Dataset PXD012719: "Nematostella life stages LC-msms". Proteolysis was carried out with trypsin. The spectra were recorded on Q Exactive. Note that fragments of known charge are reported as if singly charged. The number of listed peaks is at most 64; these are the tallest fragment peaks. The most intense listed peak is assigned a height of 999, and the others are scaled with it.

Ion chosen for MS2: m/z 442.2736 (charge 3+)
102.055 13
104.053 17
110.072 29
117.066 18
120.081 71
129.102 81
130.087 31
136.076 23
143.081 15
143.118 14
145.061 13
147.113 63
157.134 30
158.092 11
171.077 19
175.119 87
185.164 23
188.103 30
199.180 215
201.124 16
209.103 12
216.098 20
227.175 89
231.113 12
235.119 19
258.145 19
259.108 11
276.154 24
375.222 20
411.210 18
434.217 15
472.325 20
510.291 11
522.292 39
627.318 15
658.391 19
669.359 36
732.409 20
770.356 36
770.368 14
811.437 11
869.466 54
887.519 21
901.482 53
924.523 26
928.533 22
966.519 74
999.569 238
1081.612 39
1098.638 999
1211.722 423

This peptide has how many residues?
The peptide has 12 residues.

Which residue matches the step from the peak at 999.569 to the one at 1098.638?
Between the peaks lies a gap of 99.069, matching valine (V), for which the residue mass is 99.068.

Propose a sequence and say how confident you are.
ILVANRGEIAIR - confident

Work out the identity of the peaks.
- y1, 175.119
- y4, 472.325
- y6, 658.391
- y8, 928.533
- y9, 999.569
- y10, 1098.638
- y11, 1211.722
- b2, 227.175
- y1-NH3, 158.092
- y10-NH3, 1081.612
- a2, 199.180
- imm(E), 102.055

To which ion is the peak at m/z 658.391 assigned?
The peak at m/z 658.391 is y6: the last 6 residues (GEIAIR), charge 1+.

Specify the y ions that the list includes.
y1, y4, y6, y8, y9, y10 and y11.

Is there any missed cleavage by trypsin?
Cleavage did not occur after R6; the total is 1.